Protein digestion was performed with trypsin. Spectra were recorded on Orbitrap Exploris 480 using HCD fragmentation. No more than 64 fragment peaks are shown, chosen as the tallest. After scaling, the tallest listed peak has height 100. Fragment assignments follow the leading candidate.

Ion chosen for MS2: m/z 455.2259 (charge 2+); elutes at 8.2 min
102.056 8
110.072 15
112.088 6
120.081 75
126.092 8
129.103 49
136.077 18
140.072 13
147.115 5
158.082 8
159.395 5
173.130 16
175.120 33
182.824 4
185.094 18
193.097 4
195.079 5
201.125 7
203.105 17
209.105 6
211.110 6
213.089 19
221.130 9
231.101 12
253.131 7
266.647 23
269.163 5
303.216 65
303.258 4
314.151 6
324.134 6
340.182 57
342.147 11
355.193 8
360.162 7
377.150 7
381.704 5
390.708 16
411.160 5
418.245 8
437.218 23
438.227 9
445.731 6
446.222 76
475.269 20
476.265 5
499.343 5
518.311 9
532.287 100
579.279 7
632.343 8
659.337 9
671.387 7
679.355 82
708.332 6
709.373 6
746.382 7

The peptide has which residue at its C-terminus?
The residue is arginine (R).

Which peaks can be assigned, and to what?
532.287 (y5), 679.355 (y6), 446.222 (precursor-H2O 2+), 120.081 (imm. F), 303.216 (y2), 340.182 (y6 2+), 175.120 (y1), 266.647 (y5 2+), 475.269 (y4), 213.089 (b2-H2O), 203.105 (a2), 390.708 (y7 2+), 231.101 (b2), 102.056 (a1), 418.245 (y3), 360.162 (b3-H2O), 377.150 (FGGD internal), 112.088 (imm. R-NH3), 381.704 (y7-H2O 2+)

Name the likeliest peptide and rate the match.
ETFGGDKR
Confidence: 99%
Also possible: none